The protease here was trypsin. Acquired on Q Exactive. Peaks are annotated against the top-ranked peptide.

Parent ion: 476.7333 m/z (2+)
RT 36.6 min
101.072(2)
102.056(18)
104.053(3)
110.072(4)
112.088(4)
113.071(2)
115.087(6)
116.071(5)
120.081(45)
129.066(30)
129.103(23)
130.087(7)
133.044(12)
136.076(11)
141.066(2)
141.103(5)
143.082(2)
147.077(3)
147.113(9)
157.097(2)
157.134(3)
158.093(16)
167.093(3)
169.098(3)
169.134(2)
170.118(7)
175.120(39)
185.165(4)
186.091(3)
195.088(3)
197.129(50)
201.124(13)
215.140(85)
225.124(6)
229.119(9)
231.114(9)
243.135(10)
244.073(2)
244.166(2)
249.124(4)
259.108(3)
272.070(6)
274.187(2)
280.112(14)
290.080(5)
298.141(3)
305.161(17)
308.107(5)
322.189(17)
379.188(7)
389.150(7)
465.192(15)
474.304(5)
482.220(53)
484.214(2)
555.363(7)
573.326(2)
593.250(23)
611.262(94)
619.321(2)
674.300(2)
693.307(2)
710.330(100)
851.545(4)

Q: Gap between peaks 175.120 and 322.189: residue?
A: Peak-to-peak difference 147.069; matches phenylalanine (F), residue mass 147.068.

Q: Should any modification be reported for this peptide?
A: Yes, record carbamidomethylation on C5.

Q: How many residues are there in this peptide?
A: 7 residues long.

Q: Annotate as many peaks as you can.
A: 175.120 y1 +R | 322.189 y2 +F | 482.220 y3 +C[Carbamidomethyl] | 611.262 y4 +E | 710.330 y5 +V | 243.135 b2 +EI | 158.093 y1-NH3 | 305.161 y2-NH3 | 465.192 y3-NH3 | 593.250 y4-H2O | 693.307 y5-NH3 | 225.124 b2-H2O | 102.056 a1 | 215.140 a2 | 201.124 internal-VE-CO | 229.119 internal-VE | 272.070 internal-EC[Carbamidomethyl]-H2O | 280.112 internal-C[Carbamidomethyl]F-CO | 290.080 internal-EC[Carbamidomethyl] | 308.107 internal-C[Carbamidomethyl]F | 389.150 internal-VEC[Carbamidomethyl] | 112.088 imm(R-NH3) | 120.081 imm(F) | 133.044 imm(C(cam))

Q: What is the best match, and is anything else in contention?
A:
1) EIVEC[Carbamidomethyl]FR	high, 99%

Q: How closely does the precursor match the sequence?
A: Error in ppm: +3.8 (calculated m/z 476.7315).

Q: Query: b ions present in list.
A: b2.

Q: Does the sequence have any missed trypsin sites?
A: The peptide contains none.

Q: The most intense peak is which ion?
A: Identity of m/z 710.330: y5 - the last 5 residues (VECFR), charge 1+.